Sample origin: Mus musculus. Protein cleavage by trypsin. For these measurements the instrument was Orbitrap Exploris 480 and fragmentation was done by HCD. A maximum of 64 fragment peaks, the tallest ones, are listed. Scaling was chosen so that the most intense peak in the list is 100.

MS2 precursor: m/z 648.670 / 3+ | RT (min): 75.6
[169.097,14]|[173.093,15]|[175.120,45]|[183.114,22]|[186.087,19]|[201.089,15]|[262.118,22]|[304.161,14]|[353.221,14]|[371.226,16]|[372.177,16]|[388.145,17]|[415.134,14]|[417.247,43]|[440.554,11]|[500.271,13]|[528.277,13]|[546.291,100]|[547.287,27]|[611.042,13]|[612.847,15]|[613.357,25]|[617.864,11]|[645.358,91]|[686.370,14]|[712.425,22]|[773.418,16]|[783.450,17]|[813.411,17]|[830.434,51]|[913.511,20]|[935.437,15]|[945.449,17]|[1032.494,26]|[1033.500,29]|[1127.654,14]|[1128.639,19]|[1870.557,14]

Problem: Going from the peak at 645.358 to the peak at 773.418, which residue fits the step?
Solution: With a residue mass of 128.059, glutamine (Q) matches the gap of 128.060.

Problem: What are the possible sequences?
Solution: {"LKELEVAESDGQVELER": "very high"}

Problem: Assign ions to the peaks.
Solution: y4 at 546.291 | y5 at 645.358 | y7 at 830.434 | y1 at 175.120 | y3 at 417.247 | y9 M+1 at 1033.500 | y9 at 1032.494 | b5 at 613.357 | b6 at 712.425 | internal GQ at 186.087 | y8 at 945.449 | y7-NH3 at 813.411 | b7 at 783.450 | internal SDGQ at 388.145 | internal ELE at 372.177 | y6 at 773.418 | b3 at 371.226 | internal AE at 201.089 | internal AE-CO at 173.093 | b3-H2O at 353.221 | y2 at 304.161 | b9^2 at 500.271 | y4-H2O at 528.277

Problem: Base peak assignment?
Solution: Assignment for m/z 546.291: y4, i.e. the last 4 residues (ELER), charge 1+.

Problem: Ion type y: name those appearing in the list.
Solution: y1, y2, y3, y4, y5, y6, y7, y8 and y9.

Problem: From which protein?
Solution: Hsp90 co-chaperone Cdc37 (Cdc37, Q61081), residues 68 to 84.

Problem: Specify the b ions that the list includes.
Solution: b3, b5, b6, b7 and b9.